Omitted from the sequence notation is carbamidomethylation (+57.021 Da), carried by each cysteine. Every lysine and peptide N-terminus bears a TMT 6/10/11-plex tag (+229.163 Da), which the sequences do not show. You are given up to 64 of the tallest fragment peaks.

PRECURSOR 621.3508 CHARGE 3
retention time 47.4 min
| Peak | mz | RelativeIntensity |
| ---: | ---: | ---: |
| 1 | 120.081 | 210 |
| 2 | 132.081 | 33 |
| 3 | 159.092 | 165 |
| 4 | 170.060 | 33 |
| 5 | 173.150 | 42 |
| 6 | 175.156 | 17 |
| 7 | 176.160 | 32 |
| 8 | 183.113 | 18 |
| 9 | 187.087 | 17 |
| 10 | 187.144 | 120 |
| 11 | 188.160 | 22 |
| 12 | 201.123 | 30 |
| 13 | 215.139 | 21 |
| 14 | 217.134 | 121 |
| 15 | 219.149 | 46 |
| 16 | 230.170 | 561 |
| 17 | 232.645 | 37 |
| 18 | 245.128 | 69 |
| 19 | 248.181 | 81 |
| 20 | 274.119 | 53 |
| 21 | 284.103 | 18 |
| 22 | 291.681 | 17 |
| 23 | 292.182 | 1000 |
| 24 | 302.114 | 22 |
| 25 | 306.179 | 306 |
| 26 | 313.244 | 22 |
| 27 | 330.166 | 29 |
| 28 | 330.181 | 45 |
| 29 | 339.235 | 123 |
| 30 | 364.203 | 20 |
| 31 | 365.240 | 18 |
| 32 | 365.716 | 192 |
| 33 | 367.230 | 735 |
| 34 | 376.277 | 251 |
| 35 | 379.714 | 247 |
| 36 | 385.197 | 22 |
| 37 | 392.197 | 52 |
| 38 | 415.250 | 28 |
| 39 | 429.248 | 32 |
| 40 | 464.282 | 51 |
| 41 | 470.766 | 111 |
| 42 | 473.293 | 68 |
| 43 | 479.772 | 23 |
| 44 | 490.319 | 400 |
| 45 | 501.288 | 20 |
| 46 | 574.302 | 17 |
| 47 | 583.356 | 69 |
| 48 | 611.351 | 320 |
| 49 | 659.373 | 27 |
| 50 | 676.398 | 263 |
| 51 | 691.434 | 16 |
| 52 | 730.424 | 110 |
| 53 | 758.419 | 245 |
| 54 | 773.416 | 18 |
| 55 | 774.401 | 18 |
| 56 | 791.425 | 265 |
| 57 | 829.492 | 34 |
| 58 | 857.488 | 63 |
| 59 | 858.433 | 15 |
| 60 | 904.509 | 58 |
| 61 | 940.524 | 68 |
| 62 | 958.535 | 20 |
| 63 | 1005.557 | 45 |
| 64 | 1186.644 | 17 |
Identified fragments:
imm. F: 120.081
imm. W: 159.092
internal VT-18: 183.113
internal TI-28: 187.144
internal VT: 201.123
internal TI: 215.139
internal PF-28: 217.134
intact tag: 230.170
b(2)^2+: 232.645
internal PF: 245.128
internal DW-28: 274.119
internal DW: 302.114
b(3)^2+: 306.179
internal TID: 330.166
a(1): 339.235
b(1): 367.230
y(1): 376.277
b(4)^2+: 379.714
internal PFF: 392.197
b(5)^2+: 429.248
b(2): 464.282
b(6)-18^2+: 470.766
y(2)-17: 473.293
b(6)^2+: 479.772
y(2): 490.319
a(3): 583.356
b(3): 611.351
y(3)-17: 659.373
y(3): 676.398
a(4): 730.424
b(4): 758.419
y(4)-18: 773.416
y(4)-17: 774.401
y(4): 791.425
a(5): 829.492
b(5): 857.488
y(5): 904.509
b(6)-18: 940.524
b(6): 958.535
y(6): 1005.557
b(8): 1186.644
Likeliest peptide: HPFFVTIDWNK - 99%
Elemental formula: C85[13C]8H134N18[15N]2O20 | Calculated monoisotopic mass: 1861.0292 Da | Precursor mass error: +0.7 ppm | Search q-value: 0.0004 | Protein match: Ribosomal protein S6 kinase (Rps6ka2, A0A8I6AWJ2) | Residues the ladder does not order: none

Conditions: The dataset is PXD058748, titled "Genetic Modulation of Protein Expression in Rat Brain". In terms of species, the sample is from Rattus norvegicus. The sample: material: whole brain. Peptides were produced with trypsin as the protease. Mass spectrometer: Orbitrap Fusion. Fragmentation method: HCD.